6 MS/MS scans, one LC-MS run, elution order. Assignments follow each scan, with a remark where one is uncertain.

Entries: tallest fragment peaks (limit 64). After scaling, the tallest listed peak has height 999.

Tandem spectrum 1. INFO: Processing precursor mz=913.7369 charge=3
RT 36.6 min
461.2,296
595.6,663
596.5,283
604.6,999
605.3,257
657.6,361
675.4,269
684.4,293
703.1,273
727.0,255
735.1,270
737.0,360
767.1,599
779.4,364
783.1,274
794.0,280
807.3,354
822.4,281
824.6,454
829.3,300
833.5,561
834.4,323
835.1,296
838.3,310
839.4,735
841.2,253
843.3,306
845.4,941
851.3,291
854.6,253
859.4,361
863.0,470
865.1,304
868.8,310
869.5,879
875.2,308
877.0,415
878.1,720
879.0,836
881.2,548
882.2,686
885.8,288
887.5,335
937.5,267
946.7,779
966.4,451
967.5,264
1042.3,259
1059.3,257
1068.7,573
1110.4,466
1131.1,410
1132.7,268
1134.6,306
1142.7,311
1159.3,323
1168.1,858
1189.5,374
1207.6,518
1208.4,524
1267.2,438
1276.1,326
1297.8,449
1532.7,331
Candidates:
1) TSSESIY[Phospho]SRPGSSIPGSPGHTIY[Phospho]AK	55%
2) TSSESIYS[Phospho]RPGSSIPGSPGHTIY[Phospho]AK	10%
3) TSSESIYSRPGS[Phospho]SIPGSPGHTIY[Phospho]AK	5%
4) TSSES[Phospho]IYSRPGSSIPGSPGHTIY[Phospho]AK	5%
Too few site-determining ions to place the modification firmly.
Explained peaks, taking the likeliest candidate: 461.2 y3+; 605.3 b6+; 675.4 y5+; 767.1 b14++; 779.4 y21+++; 822.4 y22+++; 835.1 b16-H2O++; 851.3 y23+++ or y7-H2O+; 869.5 y7+; 887.5 b17++; 937.5 y18-H2O++; 946.7 y18++; 966.4 y8+; 967.5 y8+ isotope; 1110.4 y10+; 1168.1 y21++; 1207.6 y11+; 1276.1 y23++; 1532.7 b14+

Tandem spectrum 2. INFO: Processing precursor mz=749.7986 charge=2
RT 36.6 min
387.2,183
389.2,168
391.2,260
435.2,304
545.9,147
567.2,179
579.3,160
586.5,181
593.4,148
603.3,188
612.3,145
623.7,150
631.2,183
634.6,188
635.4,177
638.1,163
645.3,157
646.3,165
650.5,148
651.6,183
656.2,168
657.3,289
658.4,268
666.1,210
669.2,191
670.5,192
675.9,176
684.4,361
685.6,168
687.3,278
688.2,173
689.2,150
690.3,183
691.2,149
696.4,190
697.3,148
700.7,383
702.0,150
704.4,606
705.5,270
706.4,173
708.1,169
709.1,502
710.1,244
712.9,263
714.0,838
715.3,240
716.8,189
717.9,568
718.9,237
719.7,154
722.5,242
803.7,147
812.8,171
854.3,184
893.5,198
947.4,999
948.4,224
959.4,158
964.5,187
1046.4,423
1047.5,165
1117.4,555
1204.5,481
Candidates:
1) M[Oxidation]M[Oxidation]SAVY[Phospho]AELESR	98%
Explained peaks: 391.2 y3+; 435.2 b4-H2O+; 687.3 y6-NH3+; 704.4 y6+; 705.5 y6+ isotope; 947.4 y7+; 948.4 y7+ isotope; 1046.4 y8+; 1047.5 y8+ isotope; 1117.4 y9+; 1204.5 y10+

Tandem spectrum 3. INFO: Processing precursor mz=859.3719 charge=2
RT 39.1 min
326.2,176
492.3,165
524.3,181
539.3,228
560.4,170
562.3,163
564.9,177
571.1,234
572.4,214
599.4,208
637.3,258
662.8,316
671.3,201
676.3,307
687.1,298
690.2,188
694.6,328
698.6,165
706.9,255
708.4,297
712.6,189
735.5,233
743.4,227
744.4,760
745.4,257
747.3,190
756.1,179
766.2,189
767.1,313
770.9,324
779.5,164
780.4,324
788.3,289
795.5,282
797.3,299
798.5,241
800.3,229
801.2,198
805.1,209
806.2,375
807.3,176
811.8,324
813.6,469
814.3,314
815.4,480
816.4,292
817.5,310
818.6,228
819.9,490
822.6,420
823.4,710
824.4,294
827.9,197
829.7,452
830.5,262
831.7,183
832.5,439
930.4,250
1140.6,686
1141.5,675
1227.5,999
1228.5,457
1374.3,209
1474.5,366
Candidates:
1) TEIM[Oxidation]SPLY[Phospho]QDEAPK	99%
Explained peaks: 326.2 b3-H2O+; 560.4 b5-H2O+; 571.1 y9++; 687.1 y6+; 744.4 y12++; 788.3 b7+; 930.4 y7+; 1140.6 y9+; 1227.5 y10+; 1228.5 y10+ isotope; 1374.3 y11+; 1474.5 b12+

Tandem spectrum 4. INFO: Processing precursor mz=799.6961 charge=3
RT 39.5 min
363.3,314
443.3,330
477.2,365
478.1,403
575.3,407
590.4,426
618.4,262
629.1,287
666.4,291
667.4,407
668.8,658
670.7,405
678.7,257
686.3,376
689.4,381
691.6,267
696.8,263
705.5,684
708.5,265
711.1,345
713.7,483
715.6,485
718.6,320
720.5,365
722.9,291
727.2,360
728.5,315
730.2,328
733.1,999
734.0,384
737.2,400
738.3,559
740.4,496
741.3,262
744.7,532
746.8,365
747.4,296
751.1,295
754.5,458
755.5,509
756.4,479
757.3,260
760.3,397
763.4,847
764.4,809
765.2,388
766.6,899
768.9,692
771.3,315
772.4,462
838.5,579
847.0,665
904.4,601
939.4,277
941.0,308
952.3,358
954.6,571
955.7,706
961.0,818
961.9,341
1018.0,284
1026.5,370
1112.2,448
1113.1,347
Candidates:
1) RLSPPSSSAASSY[Phospho]SFSDLNSTR	80%
Explained peaks: 363.3 y3+; 477.2 y4+; 590.4 y5+; 678.7 y11++; 686.3 b13++; 705.5 y6+; 708.5 b7-NH3+; 730.2 b14++; 847.0 b16++; 904.4 b17++; 939.4 y8+; 954.6 b10+; 961.0 b18++; 1018.0 b19++; 1026.5 y9+; 1112.2 b21++

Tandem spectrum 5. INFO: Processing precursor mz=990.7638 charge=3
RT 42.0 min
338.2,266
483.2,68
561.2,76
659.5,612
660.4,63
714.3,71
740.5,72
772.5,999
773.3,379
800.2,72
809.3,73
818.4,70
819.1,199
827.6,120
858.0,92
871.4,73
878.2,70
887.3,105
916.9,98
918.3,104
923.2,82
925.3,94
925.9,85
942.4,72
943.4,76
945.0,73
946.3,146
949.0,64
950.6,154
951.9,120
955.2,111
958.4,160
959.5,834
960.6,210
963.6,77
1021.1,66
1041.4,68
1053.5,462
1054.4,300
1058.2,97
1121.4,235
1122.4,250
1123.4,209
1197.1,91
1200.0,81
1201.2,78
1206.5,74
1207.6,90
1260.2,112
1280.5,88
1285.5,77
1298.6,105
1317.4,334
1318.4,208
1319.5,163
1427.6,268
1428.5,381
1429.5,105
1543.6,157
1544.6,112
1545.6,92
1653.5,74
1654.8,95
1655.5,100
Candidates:
1) AELSY[Phospho]RGPVSGTEPEPVYSM[Oxidation]EAADYR	90%
Explained peaks: 338.2 y2+; 561.2 y9++; 659.5 y11++; 714.3 b13++; 772.5 y13++; 800.2 b6+; 818.4 b15-H2O++; 871.4 y7+; 878.2 y15-H2O++; 887.3 y15++; 916.9 b17-NH3++ or b17-H2O++; 925.3 b17++; 958.4 y8+; 959.5 y17++; 1041.4 b19-H2O++; 1053.5 b9+; 1054.4 b9+ isotope; 1121.4 y9+; 1122.4 b10-H2O+; 1123.4 b10-H2O+ isotope; 1280.5 b12-H2O+; 1285.5 y22++; 1298.6 b12+; 1317.4 y11+ or b24++; 1427.6 b13+; 1428.5 y12-H2O+; 1429.5 y12-H2O+ isotope; 1543.6 y13+; 1544.6 y13+ isotope

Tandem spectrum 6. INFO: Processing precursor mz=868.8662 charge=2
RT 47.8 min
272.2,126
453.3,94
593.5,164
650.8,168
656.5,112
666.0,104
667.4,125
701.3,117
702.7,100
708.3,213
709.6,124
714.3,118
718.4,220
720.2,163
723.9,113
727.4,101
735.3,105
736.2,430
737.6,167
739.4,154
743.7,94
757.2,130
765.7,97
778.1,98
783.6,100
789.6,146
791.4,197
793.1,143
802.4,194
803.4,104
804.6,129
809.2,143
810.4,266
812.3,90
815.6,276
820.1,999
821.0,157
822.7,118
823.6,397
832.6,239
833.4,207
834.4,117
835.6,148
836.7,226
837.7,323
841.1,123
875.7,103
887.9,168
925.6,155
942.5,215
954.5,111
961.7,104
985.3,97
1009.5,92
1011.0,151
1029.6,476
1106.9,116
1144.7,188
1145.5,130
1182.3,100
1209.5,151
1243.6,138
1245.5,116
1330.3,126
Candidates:
1) APS[Phospho]ASVDSSLY[Phospho]NLPR	70%
2) APSAS[Phospho]VDSSLY[Phospho]NLPR	20%
3) APS[Phospho]ASVDSS[Phospho]LYNLPR	5%
Too few site-determining ions to place the modification firmly.
Explained peaks, taking the likeliest candidate: 272.2 y2+; 593.5 b6+; 666.0 y11++; 708.3 b7+; 736.2 y13-H3PO4++; 820.1 precursor-H3PO4++; 837.7 y6-H2O+; 925.6 y7-NH3+; 942.5 y7+; 1029.6 y8+; 1144.7 y9+; 1145.5 y9+ isotope; 1243.6 y10+

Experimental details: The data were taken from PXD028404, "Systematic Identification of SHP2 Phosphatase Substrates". The biological source of the sample is Homo sapiens. Experimental condition: strain: HEK293 SHP2 knockout; material: cells; genotype: SHP2 C459S/D425A substrate-trapping mutant. Enzyme used for proteolysis: trypsin. Tandem mass spectra were obtained on LTQ Orbitrap Velos by means of CID fragmentation. Low-resolution MS/MS; allow 0.5 m/z on fragment masses.